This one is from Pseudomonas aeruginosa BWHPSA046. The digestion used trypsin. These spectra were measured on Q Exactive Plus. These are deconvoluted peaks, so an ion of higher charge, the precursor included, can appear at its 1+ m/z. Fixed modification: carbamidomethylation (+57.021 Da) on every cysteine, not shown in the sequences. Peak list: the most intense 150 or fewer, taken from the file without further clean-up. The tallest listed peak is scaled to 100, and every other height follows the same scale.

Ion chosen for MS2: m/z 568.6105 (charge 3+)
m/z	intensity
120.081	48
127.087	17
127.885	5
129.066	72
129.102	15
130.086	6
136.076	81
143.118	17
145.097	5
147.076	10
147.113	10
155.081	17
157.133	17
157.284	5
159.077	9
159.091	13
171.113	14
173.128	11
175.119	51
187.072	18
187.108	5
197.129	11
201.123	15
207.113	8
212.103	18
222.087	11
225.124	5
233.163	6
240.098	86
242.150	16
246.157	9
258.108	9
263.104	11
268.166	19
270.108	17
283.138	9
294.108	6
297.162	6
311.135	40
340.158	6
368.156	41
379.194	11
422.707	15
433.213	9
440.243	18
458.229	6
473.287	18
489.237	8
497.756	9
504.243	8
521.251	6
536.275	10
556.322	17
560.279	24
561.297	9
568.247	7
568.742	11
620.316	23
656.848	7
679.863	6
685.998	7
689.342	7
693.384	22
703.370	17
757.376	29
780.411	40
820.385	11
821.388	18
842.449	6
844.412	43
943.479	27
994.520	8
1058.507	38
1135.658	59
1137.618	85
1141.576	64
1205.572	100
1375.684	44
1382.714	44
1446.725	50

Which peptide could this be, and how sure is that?
EQAGLFDVSHM[Oxidation]GQIR [0.99]

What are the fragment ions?
120.08 Imm-F | 175.12 y1 | 240.10 b2-H2O | 242.15 AGL internal | 258.11 b2 | 311.14 b3-H2O | 368.16 b4-H2O | 379.19 y6(2+) | 422.71 y7(2+) | 473.29 y4 | 521.25 y9-NH3(2+) | 556.32 y5-CH4SO | 620.32 y5 | 693.38 y6-CH4SO | 757.38 y6 | 780.41 y7-CH4SO | 844.41 y7 | 943.48 y8 | 1058.51 y9 | 1141.58 y10-CH4SO | 1205.57 y10 | 1375.68 y12 | 1382.71 y13-CH4SO | 1446.73 y13